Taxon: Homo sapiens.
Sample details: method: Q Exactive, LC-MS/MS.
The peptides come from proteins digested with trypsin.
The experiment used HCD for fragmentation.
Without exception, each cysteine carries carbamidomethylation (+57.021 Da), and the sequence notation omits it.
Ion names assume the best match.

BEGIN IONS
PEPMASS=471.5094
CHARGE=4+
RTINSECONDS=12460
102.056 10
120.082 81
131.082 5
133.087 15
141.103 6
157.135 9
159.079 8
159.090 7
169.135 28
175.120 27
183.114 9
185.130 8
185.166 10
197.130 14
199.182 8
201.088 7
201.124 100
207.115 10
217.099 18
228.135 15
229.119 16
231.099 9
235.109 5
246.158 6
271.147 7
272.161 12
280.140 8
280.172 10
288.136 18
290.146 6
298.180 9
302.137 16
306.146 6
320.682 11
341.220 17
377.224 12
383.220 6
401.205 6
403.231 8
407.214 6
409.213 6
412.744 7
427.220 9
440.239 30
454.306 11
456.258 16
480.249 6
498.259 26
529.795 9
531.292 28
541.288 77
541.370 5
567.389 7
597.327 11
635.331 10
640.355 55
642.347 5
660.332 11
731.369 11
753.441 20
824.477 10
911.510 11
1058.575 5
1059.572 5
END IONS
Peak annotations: 175.120 is y1 +R; 246.158 is y2 +A; 383.220 is y3 +H; 440.239 is y4 +G; 541.288 is y5 +T; 271.147 is y5 2+; 640.355 is y6 +V; 320.682 is y6 2+; 753.441 is y7 +L; 377.224 is y7 2+; 824.477 is y8 +A; 412.744 is y8 2+; 911.510 is y9 +S; 456.258 is y9 2+; 1058.575 is y10 +F; 529.795 is y10 2+; 229.119 is b2 +DL; 201.124 is a2; 298.180 is a3; 131.082 is int. SA-CO; 157.135 is int. AL-CO; 159.079 is int. SA; 169.135 is int. PV-CO; 185.130 is int. AL; 197.130 is int. PV; 201.088 is int. EA; 207.115 is int. FS-CO; 217.099 is int. FS-H2O; 231.099 is int. TE; 235.109 is int. FS; 272.161 is int. SAL; 288.136 is int. FSA-H2O; 302.137 is int. TEA; 306.146 is int. FSA; 401.205 is int. VTEA; 427.220 is int. PVTE; 498.259 is int. PVTEA; 597.327 is int. PVTEAV; 102.056 is immonium E; 120.082 is immonium F; 1059.572 is y10 M+1
Sequence: DLPVTEAVFSALVTGHAR
ID confidence: confident
Next best: -
Mods: none | Elemental formula: C84H135N23O26 | Explained intensity: 77% | Taxon: Homo sapiens
Probably co-isolated: LNIIIIAEGAIDR/3 at m/z 470.95, with 228.135 is b2; 290.146 is y2; 341.220 is b3; 403.231 is y3; 454.306 is b4; 531.292 is y5; 567.389 is b5; 660.332 is y6; 731.369 is y7